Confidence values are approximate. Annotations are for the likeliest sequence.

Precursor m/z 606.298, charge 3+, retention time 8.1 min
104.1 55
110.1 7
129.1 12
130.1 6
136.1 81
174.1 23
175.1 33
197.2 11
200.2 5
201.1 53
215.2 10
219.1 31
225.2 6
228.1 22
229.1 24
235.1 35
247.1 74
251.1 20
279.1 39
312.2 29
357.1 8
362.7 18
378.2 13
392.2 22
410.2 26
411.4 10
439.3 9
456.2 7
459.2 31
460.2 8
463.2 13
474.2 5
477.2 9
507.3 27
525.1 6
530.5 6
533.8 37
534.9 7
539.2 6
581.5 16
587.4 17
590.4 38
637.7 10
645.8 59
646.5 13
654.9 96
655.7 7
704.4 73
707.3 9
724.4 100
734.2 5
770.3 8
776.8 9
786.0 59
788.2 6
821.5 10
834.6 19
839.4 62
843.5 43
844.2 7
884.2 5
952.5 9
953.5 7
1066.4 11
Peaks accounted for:
* 104.1 = immonium M
* 110.1 = immonium H
* 136.1 = immonium Y
* 175.1 = y1
* 219.1 = a2
* 229.1 = b2-18
* 247.1 = b2
* 312.2 = y2
* 362.7 = y5^2+
* 392.2 = b3-18
* 410.2 = b3
* 411.4 = b3 M+1
* 459.2 = y3
* 460.2 = y3 M+1
* 477.2 = y7^2+
* 533.8 = y8^2+
* 581.5 = y9-18^2+
* 587.4 = y4
* 590.4 = y9^2+
* 654.9 = y10^2+
* 704.4 = y11^2+
* 707.3 = y5-17
* 724.4 = y5
* 786.0 = y12^2+
* 834.6 = y13-18^2+
* 839.4 = y6
* 843.5 = y13^2+
* 952.5 = y7
* 953.5 = y7 M+1
Candidate: MDYVEINIDHKFHR - high
Mods: none
Elemental formula: C81H121N23O23S
Calculated monoisotopic mass: 1815.8726 Da
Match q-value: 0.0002
Precursor neutral mass: 1815.872 Da
Residues the ladder does not order: none

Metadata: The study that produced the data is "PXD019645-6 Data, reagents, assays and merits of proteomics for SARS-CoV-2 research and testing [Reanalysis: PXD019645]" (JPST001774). The protease here was trypsin. The mass spectrometer used for acquisition was Orbitrap Fusion Lumos. Fragment tolerance: 0.5 m/z.